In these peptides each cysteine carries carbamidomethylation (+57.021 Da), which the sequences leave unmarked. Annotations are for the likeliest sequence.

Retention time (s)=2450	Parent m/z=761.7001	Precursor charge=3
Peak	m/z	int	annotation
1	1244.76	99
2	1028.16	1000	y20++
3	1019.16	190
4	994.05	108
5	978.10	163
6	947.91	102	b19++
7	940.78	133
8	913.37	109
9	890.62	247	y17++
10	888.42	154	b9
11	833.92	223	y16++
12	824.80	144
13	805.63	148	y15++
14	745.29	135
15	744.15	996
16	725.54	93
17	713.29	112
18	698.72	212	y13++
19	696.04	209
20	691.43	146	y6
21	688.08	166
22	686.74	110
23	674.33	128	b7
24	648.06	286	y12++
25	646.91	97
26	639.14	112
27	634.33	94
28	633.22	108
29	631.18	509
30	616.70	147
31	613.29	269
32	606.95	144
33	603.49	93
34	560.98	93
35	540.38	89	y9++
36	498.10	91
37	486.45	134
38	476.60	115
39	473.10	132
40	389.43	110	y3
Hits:
1. DISSTIGTLTGSAQEMSQSQNK, firm
PTMs: none; Chemical formula: C91H155N27O39S; Calculated mass: 2282.0696 Da; Backbone bonds with an ion: 9 of 21; Protein match: Methyl-accepting chemotaxis protein 4 (mcp4_1, A0A136WIZ1); Residues: 198-219; Measured neutral mass: 2282.078 Da; Order not shown by the fragments: D1-I2, S3-T5, T8-L9, G11-A13, Q14-M16, S17-S19, Q20-K22

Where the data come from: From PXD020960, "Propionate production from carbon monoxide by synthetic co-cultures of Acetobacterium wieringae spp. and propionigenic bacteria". Species in the dataset: Acetobacterium wieringae and Anaerotignum neopropionicum DSM 3847. Sample details: strain: Acetobacterium wieringae strain JM + Anaerotignum neopropionicum DSM 3847; material: cell pellet; treatment: carbon monoxide with 20 mM acetate; medium: basal medium with 1 mM formate, 0.1 g/L yeast extract, 20 mM acetate, CO/N2/CO2 (50:30:20) headspace; time: day 15; extract: SDS lysate, in-gel trypsin digest; fraction: gel slice 3. The digest was prepared with trypsin. Setup: LTQ Orbitrap, CID. Low-resolution MS/MS; allow 0.5 m/z on fragment masses.